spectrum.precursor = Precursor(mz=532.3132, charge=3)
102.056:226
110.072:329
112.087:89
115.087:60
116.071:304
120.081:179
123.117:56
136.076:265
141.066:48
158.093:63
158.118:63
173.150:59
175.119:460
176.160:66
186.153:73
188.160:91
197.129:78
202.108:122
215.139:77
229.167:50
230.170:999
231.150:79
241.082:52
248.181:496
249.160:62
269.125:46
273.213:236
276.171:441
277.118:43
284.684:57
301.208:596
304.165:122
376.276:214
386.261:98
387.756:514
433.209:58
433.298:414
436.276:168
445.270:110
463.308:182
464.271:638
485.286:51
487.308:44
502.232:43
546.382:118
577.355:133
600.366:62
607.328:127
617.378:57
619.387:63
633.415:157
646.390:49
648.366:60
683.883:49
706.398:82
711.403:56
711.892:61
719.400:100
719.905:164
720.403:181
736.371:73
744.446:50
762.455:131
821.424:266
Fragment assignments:
m/z 175.119: y1
m/z 304.165: y2
m/z 387.756: y4^2
m/z 445.270: y5^2
m/z 301.208: b1
m/z 464.271: b2
m/z 577.355: b3
m/z 706.398: b4
m/z 821.424: b5
m/z 646.390: b7^2
m/z 158.093: y1-NH3
m/z 273.213: a1
m/z 436.276: a2
m/z 102.056: immonium E
m/z 112.087: immonium R-NH3
m/z 136.076: immonium Y
m/z 230.170: whole tag
Proposed peptides:
  [+229.1629]-AYIEDLK[+229.1629]ER (99%)
Modified residues: a TMT 6/10/11-plex tag on the N-terminus and a TMT 6/10/11-plex tag on K7; Formula: C66[13C]8H121N15[15N]2O21; Calculated mass: 1593.9132 Da; Error: +2.9 ppm; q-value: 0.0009; Residues whose order the peaks leave open: L6-K7

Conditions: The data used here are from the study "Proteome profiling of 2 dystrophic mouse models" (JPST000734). In terms of species, the sample is from Mus musculus. Conditions of this sample: strain: C57BL/6 background; material: tibialis anterior muscle; health: mixed: healthy and Duchenne muscular dystrophy models; time: 16 weeks of age; multiplexed genotypes: wild type, mdx, mdx52 (3 mice each); fraction: IEF fraction 65. Peptides were produced with trypsin as the protease. Instrument: Q Exactive (fragmentation by HCD).